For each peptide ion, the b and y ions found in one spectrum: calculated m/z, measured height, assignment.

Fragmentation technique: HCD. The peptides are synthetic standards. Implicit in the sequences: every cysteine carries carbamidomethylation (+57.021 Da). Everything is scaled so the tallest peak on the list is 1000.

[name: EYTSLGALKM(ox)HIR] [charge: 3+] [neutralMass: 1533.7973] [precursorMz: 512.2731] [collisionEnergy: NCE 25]
Ion m/z   int       Ion
=============================
175.119   55        y_1
288.203   16        y_2
293.113   46        b_2
350.700   29        y_5^2
407.242   43        y_6^2
425.262   26        y_3
442.760   56        y_7^2
471.271   904       y_8^2
527.813   397       y_9^2
571.329   697       y_10^2
572.297   28        y_4
621.853   1000      y_11^2
700.392   23        y_5
703.385   117       y_12^2
813.476   15        y_6
941.535   8         y_8

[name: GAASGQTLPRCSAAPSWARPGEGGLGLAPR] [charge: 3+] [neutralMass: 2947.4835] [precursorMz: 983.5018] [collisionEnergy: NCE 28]
Ion m/z   int       Ion
=============================
129.066   109       b_2
175.119   352       y_1
200.103   141       b_3
272.172   313       y_2
287.135   121       b_4
343.209   90        y_3
512.283   234       y_11^2
625.852   88        y_13^2
740.441   307       y_8
810.934   238       y_16^2
846.452   149       y_17^2
926.505   258       y_10
939.501   114       b_10
963.474   789       b_19^2
1005.502  237       y_20^2
1023.558  1000      y_11
1105.032  321       b_22^2
1218.595  101       b_25^2
1247.106  241       b_26^2
1257.600  122       b_13
1303.648  132       b_27^2
1328.638  264       b_14
1339.167  465       b_28^2

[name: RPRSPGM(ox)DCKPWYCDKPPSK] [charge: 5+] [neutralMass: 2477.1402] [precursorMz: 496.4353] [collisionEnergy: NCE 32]
Ion m/z   int       Ion
=============================
147.113   232       y_1
205.635   19        b_3^2
214.629   305       y_4^2
234.145   117       y_2
249.151   38        b_4^2
254.161   24        b_2
278.676   66        y_5^2
326.188   57        b_6^2
331.198   380       y_3
399.706   53        b_7^2
416.205   48        y_7^2
426.538   283       y_10^3
428.250   985       y_4
433.541   71        b_11^3
457.219   1000      b_8^2
469.236   22        y_11^3
495.568   176       b_12^3
497.737   65        y_8^2
522.579   315       y_12^3
537.234   262       b_9^2
549.922   160       b_13^3
556.345   93        y_5
590.776   101       y_9^2
601.282   218       b_10^2
603.266   62        b_14^3
639.303   645       y_10^2
641.608   317       b_15^3
661.292   39        y_16^3
671.372   71        y_6
684.306   129       b_16^3
824.380   24        b_13^2
831.403   116       y_7
994.466   112       y_8